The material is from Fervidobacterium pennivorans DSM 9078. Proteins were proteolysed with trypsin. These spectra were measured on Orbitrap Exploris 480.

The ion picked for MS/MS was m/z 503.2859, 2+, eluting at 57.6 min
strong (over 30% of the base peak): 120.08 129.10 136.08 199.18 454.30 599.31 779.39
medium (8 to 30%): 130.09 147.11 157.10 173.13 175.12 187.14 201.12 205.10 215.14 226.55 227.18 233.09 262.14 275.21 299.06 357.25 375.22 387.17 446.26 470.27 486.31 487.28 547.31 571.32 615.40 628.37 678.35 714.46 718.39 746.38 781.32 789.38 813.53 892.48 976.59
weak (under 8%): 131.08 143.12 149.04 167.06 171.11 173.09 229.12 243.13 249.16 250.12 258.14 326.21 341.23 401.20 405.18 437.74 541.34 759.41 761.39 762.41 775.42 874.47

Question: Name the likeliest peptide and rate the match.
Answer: LLTMTALDK
Confidence: very strong
Close rivals: nothing close

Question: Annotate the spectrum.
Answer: 129.10 [y1-H2O], 130.09 [y1-NH3], 147.11 [y1], 199.18 [a2], 227.18 [b2], 262.14 [y2], 375.22 [y3], 401.20 [TALD internal], 405.18 [TMTA internal], 437.74 [y8-H2O++], 446.26 [y4], 547.31 [y5], 678.35 [y6], 761.39 [y7-H2O], 779.39 [y7], 874.47 [y8-H2O], 892.48 [y8]
Another precursor seems to contribute: RALEEFMSSPPLK/3 at m/z 502.27, with 341.23 [b3], 357.25 [y3], 454.30 [y4], 470.27 [b4], 599.31 [b5], 628.37 [y6], 746.38 [b6], 759.41 [y7]